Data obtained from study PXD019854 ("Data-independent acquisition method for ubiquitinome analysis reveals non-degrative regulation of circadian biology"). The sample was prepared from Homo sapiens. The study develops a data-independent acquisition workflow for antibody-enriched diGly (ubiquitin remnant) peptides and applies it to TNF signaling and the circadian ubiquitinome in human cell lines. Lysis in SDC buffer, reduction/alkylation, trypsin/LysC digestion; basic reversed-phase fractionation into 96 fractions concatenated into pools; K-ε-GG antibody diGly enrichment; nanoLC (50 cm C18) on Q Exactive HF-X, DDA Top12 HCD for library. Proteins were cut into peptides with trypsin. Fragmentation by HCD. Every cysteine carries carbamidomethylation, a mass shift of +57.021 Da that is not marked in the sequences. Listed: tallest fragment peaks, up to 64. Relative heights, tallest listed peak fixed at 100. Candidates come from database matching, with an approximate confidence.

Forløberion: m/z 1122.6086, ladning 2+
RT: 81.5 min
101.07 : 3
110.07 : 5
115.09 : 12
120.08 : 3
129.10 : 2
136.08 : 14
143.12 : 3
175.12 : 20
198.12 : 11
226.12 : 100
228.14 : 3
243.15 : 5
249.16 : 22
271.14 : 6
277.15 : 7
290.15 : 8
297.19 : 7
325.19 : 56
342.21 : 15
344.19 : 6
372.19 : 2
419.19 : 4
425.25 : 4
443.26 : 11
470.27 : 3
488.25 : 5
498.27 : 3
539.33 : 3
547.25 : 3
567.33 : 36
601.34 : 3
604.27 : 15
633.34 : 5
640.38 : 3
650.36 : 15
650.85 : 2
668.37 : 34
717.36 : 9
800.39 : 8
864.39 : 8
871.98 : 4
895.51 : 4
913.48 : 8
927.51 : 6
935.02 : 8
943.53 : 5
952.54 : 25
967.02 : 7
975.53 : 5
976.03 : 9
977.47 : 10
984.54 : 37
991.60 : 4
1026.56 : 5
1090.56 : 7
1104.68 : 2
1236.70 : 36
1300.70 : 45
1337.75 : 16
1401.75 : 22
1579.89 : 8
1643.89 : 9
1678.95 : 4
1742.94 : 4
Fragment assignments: 175.12 = y1 +R, 290.15 = y2 +D, 419.19 = y3 +E, 547.25 = y4 +Q, 604.27 = y5 +G, 717.36 = y6 +L, 864.39 = y7 +M(+15.99), 977.47 = y8 +L, 1090.56 = y9 +L, 1300.70 = y11 +PL, 650.85 = y11++, 1401.75 = y12 +T, 1643.89 = y13 +K(+114.04), 1742.94 = y14 +V, 871.98 = y14++, 984.54 = y16++ +PQ, 277.15 = b2 +YI, 601.34 = b5 +PQV, 800.39 = y7-CH4SO, 913.48 = y8-CH4SO, 1026.56 = y9-CH4SO, 1236.70 = y11-CH4SO, 1337.75 = y12-CH4SO, 1579.89 = y13-CH4SO, 1678.95 = y14-CH4SO, 952.54 = y16-CH4SO++, 975.53 = y16-H2O++, 249.16 = a2, 325.19 = internal-PQV, 425.25 = internal-VK(+114.04)T-H2O, 443.26 = internal-VK(+114.04)T, 470.27 = internal-QVK(+114.04), 567.33 = internal-PQVK(+114.04), 668.37 = internal-PQVK(+114.04)T, 101.07 = imm. Q, 136.08 = imm. Y, 976.03 = y16-H2O++ iso1
Shortlist:
1. YIPQVK(+114.04)TPLLLM(+15.99)LGQEDR (0.99)
Modifications: a diglycine remnant of ubiquitin on K6 and oxidation on M12
Bond coverage: 14 of 17
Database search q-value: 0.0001
Protein match: Acylamino-acid-releasing enzyme (APEH, P13798)
Location: 659-676
Taxon: Homo sapiens
Neutral mass: 2243.203 Da
Order not fixed by the main ion series: Y1-I2, P3-Q4, P8-L9